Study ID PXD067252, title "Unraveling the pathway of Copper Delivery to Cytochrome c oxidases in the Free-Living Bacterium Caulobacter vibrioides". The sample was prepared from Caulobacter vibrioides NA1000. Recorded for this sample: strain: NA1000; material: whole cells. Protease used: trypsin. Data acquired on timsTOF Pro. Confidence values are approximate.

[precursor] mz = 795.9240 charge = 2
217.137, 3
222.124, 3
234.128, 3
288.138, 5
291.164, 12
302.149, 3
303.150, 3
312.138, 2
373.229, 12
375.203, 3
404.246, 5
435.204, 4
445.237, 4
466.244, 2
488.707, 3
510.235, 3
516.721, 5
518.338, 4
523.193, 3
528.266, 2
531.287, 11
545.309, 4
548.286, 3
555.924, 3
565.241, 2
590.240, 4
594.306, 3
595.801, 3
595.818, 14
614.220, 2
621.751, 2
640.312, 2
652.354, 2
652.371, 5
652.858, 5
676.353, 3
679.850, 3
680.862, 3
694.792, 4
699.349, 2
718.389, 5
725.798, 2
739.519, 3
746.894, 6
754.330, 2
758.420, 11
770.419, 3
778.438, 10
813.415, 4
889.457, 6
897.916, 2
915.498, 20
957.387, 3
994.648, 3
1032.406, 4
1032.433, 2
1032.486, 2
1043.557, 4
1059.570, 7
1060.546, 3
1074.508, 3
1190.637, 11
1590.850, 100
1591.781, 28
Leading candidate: VGMIFQHFNLLSGK 99%
Modifications: none
Matched intensity: 26%
Cleavages seen: 8 of 13
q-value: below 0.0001
Protein: Methionine import ATP-binding protein MetN (metN, Q9A502)
Position in protein: 82-95
Organism: Caulobacter vibrioides
Neutral mass: 1589.833 Da
Residues whose order the peaks leave open: V1-M3, F8-N9, S12-K14
Identified fragments: b3 at 288.14, y3 at 291.16, GMI internal at 302.15, FNL internal at 375.20, y4 at 404.25, b5 at 548.29, b10^2 at 594.31, y10^2 at 595.82, y11^2 at 652.35, b6 at 676.35, y7 at 778.44, b7 at 813.42, y8 at 915.50, y9 at 1043.56, b9 at 1074.51, y10 at 1190.64